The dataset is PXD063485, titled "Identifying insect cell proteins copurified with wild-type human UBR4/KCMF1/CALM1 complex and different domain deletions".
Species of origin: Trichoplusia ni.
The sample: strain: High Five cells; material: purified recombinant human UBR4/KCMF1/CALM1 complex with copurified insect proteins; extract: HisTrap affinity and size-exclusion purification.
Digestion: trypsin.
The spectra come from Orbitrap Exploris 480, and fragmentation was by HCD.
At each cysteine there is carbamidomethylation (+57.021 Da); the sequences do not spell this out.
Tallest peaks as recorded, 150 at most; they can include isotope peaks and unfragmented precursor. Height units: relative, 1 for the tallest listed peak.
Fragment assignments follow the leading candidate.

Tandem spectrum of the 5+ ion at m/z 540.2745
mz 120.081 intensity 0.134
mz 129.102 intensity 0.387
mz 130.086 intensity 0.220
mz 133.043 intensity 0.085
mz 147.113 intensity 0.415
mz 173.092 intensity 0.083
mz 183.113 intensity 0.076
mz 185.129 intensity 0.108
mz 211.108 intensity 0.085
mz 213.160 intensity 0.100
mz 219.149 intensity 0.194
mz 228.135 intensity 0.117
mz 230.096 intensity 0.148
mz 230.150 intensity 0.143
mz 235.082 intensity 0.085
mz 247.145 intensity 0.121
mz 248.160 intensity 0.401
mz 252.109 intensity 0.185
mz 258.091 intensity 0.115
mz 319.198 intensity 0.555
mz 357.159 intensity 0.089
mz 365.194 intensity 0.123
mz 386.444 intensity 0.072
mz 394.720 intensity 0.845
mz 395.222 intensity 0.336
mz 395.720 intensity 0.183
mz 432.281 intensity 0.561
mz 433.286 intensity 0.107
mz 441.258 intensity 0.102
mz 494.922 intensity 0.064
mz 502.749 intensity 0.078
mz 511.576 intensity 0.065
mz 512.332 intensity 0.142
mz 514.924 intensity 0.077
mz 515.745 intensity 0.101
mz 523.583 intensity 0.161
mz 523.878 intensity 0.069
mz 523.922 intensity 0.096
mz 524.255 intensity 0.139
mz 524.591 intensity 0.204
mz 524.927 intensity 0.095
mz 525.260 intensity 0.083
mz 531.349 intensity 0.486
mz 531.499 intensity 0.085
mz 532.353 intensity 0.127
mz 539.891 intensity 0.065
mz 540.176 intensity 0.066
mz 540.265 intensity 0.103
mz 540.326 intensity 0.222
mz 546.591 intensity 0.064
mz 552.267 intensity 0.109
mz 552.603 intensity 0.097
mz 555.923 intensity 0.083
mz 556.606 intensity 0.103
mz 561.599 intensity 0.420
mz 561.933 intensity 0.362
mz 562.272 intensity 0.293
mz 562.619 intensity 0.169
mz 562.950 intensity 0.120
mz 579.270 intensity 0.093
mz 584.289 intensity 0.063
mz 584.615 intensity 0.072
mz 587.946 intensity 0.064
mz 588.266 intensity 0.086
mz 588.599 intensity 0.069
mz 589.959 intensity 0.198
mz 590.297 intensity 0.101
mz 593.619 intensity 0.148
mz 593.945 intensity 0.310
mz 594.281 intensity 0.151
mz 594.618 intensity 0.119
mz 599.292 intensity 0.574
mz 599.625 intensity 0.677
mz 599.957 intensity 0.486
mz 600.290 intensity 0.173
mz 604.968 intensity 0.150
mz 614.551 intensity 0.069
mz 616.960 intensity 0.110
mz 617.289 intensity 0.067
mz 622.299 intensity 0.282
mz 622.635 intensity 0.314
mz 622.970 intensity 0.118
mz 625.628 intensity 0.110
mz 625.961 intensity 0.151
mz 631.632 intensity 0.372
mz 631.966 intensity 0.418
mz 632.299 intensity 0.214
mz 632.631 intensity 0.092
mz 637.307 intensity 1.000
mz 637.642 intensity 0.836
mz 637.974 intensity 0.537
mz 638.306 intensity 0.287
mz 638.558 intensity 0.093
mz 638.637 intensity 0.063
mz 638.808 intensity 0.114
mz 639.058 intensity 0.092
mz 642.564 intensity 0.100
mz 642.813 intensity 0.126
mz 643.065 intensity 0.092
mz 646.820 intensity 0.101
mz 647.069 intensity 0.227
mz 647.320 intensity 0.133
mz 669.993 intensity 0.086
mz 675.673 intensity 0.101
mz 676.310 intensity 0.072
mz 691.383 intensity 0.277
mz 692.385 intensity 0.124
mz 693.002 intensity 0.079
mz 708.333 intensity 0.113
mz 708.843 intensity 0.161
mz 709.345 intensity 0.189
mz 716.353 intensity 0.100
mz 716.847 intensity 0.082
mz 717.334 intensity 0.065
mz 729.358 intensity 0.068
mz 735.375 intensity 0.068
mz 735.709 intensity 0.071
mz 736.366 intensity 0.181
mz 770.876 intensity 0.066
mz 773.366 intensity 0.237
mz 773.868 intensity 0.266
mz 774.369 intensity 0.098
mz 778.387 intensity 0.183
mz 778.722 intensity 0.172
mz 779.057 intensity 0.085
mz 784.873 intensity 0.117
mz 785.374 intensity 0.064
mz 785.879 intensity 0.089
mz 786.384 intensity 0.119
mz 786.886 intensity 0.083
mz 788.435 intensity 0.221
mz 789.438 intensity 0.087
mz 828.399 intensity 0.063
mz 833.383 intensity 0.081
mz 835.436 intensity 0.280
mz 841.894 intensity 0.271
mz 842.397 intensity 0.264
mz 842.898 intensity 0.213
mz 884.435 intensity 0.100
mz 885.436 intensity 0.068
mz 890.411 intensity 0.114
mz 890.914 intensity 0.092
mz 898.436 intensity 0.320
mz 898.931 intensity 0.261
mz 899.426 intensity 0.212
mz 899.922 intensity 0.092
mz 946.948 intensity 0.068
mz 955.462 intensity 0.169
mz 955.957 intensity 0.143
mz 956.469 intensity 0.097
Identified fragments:
y1 +K	147.11
y2 +T	248.16
y3 +A	319.20
y4 +I	432.28
y5 +V	531.35
y6 +C	691.38
y7 +P	788.44
y7++	394.72
y19+++	735.38
y20+++ +E	778.39
b2 +IN	228.14
b3 +H	365.19
b13+++	524.26
b14+++ +P	556.61
b15++ +Q	898.44
b15+++	599.29
b16++ +N	955.46
b16+++	637.31
y1-H2O	129.10
y1-NH3	130.09
y2-H2O	230.15
b2-NH3	211.11
b10-NH3++	552.27
b16-NH3++	946.95
int. AT	173.09
int. IA	185.13
int. VI	213.16
int. PC-CO	230.10
int. NH	252.11
int. PC	258.09
int. MPQ	357.16
int. VNRA	441.26
imm(C(cam))	133.04
y7++ M+1	395.22
y7++ M+2	395.72
y4 M+1	433.29
b13+++ M+1	524.59
b13+++ M+2	524.93
b13+++ M+3	525.26
y5 M+1	532.35
b15+++ M+1	599.63
b15+++ M+2	599.96
b15+++ M+3	600.29
b16+++ M+1	637.64
b16+++ M+2	637.97
b16+++ M+3	638.31
y6 M+1	692.39
y19+++ M+1	735.71
y20+++ M+1	778.72
y20+++ M+2	779.06
y7 M+1	789.44
b15++ M+1	898.93
b15++ M+2	899.43
b15++ M+3	899.92
b16++ M+1	955.96
Candidates:
1. INHEGEVNRARYMPQNPCVIATK [99%]
Mods: only the fixed ones | Calculated monoisotopic mass: 2696.3275 Da | Mass error: +3.2 ppm | Share of listed intensity explained: 52% | Bonds covered: 13 of 22 | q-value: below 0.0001 | Protein match: Probable histone-binding protein Caf1 (LOC113509042, A0A7E5X604) | Organism: Trichoplusia ni | Precursor neutral mass: 2696.336 Da | Order not shown by the fragments: I1-N2, G5-M13